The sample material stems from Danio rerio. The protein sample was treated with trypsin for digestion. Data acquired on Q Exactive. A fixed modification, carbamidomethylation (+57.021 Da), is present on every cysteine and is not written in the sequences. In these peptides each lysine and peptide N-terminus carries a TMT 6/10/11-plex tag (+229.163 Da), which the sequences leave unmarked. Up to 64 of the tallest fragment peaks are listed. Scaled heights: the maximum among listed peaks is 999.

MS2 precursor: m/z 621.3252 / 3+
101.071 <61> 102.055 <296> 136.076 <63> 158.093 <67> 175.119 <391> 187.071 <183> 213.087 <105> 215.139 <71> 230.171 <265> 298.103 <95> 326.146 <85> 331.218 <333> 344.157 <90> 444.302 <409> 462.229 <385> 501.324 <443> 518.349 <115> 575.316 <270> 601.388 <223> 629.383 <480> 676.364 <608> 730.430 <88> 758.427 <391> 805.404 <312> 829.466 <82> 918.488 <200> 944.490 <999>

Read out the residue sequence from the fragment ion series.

Precursor m/z 621.3252, charge 3+, neutral mass 1860.954 Da.

Reading from the C-terminal end, the y series starts at water plus a proton (19.018):
y1 175.119: +156.101 = R
y(n) 462.229: +287.110 = a gap consistent with T + W
y(n) 575.316: +113.087 = L/I
y(n) 676.364: +101.048 = T
y(n) 805.404: +129.040 = E
y(n) 918.488: +113.084 = L/I
Mass difference, last y ion to MH+: 943.47 = a gap, left open

b ladder from the N-terminus, baseline proton = 1.007:
b1 331.218: +330.211 = T with the terminal +229.16
b2 444.302: +113.084 = L/I
b3 501.324: +57.022 = G
b4 629.383: +128.059 = Q
b5 758.427: +129.044 = E
b6 829.466: +71.039 = A
b7 944.490: +115.024 = D

That gives TLGQEADLETL[gap 287.110]R; these steps do not settle the rest. Any L could be I.

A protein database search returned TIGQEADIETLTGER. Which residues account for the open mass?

TGE weighs 287.112, for the gap of 287.110.
The peptide's calculated mass is 1860.963 Da.

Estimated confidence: secure
Fragment assignments:
m/z 175.119: y1+
m/z 462.229: y4+
m/z 575.316: y5+
m/z 676.364: y6+
m/z 805.404: y7+
m/z 918.488: y8+
m/z 331.218: b1+
m/z 444.302: b2+
m/z 501.324: b3+
m/z 629.383: b4+
m/z 758.427: b5+
m/z 829.466: b6+
m/z 944.490: b7+
m/z 158.093: y1-NH3+
m/z 344.157: y3-NH3+
m/z 601.388: a4+
m/z 730.430: a5+
m/z 187.071: AD internal
m/z 215.139: TL internal
m/z 101.071: imm Q
m/z 102.055: imm E
m/z 230.171: whole tag